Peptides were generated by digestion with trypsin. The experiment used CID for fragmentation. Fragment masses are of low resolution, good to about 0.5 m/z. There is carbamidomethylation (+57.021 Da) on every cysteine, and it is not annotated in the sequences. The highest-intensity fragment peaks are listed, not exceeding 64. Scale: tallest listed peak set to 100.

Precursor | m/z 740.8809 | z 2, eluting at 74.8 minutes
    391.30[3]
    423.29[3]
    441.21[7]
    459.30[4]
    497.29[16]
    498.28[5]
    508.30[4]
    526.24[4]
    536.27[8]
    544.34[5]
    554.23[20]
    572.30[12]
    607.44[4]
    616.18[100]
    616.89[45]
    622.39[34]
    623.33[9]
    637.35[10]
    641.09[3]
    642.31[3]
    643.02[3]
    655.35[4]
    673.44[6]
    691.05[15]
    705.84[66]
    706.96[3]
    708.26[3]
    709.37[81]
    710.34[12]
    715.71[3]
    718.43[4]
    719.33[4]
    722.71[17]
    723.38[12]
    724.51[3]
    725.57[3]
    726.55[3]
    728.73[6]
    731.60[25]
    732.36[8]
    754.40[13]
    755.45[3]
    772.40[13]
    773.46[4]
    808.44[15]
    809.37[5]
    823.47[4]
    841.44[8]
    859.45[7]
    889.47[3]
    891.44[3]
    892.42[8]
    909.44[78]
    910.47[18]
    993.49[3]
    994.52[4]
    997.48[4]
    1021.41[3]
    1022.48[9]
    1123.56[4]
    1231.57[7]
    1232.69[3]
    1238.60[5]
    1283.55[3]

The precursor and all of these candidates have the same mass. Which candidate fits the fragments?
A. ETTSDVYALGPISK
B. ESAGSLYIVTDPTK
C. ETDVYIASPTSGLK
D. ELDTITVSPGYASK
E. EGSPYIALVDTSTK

D

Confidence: confident, 99%
Ions assigned: 622.39 -> y6 | 709.37 -> y7 | 808.44 -> y8 | 909.44 -> y9 | 1022.48 -> y10 | 1123.56 -> y11 | 1238.60 -> y12 | 459.30 -> b4 | 572.30 -> b5 | 673.44 -> b6 | 772.40 -> b7 | 859.45 -> b8 | 508.30 -> y5-NH3 | 891.44 -> y9-H2O | 892.42 -> y9-NH3 | 441.21 -> b4-H2O | 554.23 -> b5-H2O | 655.35 -> b6-H2O | 754.40 -> b7-H2O | 841.44 -> b8-H2O | 544.34 -> a5 | 623.33 -> y6+i | 710.34 -> y7+i | 755.45 -> b7-H2O+i | 773.46 -> b7+i | 809.37 -> y8+i | 910.47 -> y9+i